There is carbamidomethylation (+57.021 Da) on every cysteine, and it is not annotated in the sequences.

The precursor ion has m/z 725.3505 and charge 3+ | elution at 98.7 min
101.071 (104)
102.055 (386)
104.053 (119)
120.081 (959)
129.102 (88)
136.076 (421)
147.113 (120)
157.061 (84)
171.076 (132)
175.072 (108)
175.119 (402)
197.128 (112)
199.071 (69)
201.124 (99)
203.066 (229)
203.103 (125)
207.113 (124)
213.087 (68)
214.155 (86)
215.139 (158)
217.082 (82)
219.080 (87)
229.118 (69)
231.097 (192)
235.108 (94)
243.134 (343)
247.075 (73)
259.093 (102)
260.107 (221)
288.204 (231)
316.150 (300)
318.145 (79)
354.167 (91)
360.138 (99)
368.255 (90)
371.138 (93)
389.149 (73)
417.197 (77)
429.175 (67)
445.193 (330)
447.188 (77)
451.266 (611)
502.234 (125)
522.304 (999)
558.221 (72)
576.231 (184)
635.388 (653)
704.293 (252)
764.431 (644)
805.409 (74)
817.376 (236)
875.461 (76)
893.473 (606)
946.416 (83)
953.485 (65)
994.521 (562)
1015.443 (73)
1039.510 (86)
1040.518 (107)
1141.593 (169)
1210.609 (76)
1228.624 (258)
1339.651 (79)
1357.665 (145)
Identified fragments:
  175.119 y1 +R
  288.204 y2 +L
  451.266 y3 +Y
  522.304 y4 +A
  635.388 y5 +L
  764.431 y6 +E
  893.473 y7 +E
  994.521 y8 +T
  1141.593 y9 +F
  1228.624 y10 +S
  1357.665 y11 +E
  203.066 b2 +SD
  316.150 b3 +L
  445.193 b4 +E
  576.231 b5 +M
  704.293 b6 +Q
  817.376 b7 +I
  946.416 b8 +E
  875.461 y7-H2O
  1210.609 y10-H2O
  1339.651 y11-H2O
  558.221 b5-H2O
  1015.443 b9-H2O
  175.072 a2
  417.197 a4
  199.071 ES-H2O internal
  201.124 DL-CO internal
  203.103 TE-CO internal
  207.113 SF-CO internal
  213.087 TE-H2O internal
  215.139 LE-CO internal
  217.082 ES internal
  229.118 DL internal
  231.097 TE internal
  235.108 SF internal
  243.134 LE internal
  259.093 EE internal
  260.107 MQ internal
  360.138 TEE internal
  371.138 EMQ-H2O internal
  389.149 EMQ internal
  502.234 LEMQ internal
  101.071 Q immonium
  102.055 E immonium
  104.053 M immonium
  120.081 F immonium
  136.076 Y immonium
Sequences that fit:
- SDLEMQIESFTEELAYLR (confidence 99%)
Modified residues: none
Formula: C95H148N22O34S
Calculated monoisotopic mass: 2173.0249 Da
Error: +2.2 ppm
Intensity explained: 88%
Backbone bonds with an ion: 16 of 17
Organism: Homo sapiens
Residues the ladder does not order: S1-D2

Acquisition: The origin of the sample is Homo sapiens. Sample details: material: saliva; clinical group: healthy; fraction: 7. Cleavage enzyme: trypsin. The fragmentation method was HCD.